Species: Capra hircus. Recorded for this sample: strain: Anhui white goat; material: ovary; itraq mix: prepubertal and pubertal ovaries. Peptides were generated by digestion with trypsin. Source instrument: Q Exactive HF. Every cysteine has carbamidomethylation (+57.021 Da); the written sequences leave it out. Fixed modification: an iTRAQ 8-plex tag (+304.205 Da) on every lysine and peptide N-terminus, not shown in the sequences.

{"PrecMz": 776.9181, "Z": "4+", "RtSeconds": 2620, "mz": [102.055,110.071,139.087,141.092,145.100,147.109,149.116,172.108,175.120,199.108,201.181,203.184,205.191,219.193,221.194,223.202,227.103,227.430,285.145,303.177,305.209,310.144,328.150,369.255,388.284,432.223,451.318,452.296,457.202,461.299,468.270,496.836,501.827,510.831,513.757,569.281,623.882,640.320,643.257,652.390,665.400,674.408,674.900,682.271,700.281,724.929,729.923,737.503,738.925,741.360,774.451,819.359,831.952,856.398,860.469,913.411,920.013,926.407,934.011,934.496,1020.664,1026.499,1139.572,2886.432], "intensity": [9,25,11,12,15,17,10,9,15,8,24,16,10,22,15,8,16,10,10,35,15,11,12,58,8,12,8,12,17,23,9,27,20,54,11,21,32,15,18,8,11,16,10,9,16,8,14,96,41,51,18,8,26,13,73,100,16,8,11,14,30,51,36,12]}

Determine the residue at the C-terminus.
Arginine [R].

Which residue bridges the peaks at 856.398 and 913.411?
Gap of 57.013 observed, consistent with residue mass 57.021 for glycine (G).

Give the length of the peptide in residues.
Peptide length = 23 residues.

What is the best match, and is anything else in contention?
{"KPSVPETEADGFVLLGDTAHEQR": "very high"}

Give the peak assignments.
175.120 -> y_1, 303.177 -> y_2, 432.223 -> y_3, 569.281 -> y_4, 285.145 -> y_4 2+, 640.320 -> y_5, 741.360 -> y_6, 856.398 -> y_7, 913.411 -> y_8, 457.202 -> y_8 2+, 1026.499 -> y_9, 513.757 -> y_9 2+, 1139.572 -> y_10, 737.503 -> b_1, 369.255 -> b_1 2+, 461.299 -> b_3 2+, 1020.664 -> b_4, 510.831 -> b_4 2+, 623.882 -> b_6 2+, 674.408 -> b_7 2+, 738.925 -> b_8 2+, 774.451 -> b_9 2+, 831.952 -> b_10 2+, 860.469 -> b_11 2+, 934.011 -> b_12 2+, 452.296 -> b_3-H2O 2+, 501.827 -> b_4-H2O 2+, 665.400 -> b_7-H2O 2+, 729.923 -> b_8-H2O 2+, 199.108 -> PE-CO internal, 227.103 -> PE internal, 328.150 -> PET internal, 643.257 -> PETEAD internal, 102.055 -> immonium E, 110.071 -> immonium H

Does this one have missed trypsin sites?
Zero.

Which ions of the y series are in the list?
y1, y2, y3, y4, y5, y6, y7, y8, y9 and y10.

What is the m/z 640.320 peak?
The identity of the m/z 640.320 peak is y_5: the last 5 residues (AHEQR), charge 1+.

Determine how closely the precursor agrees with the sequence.
Computed m/z 776.9173, giving +1.1 ppm error.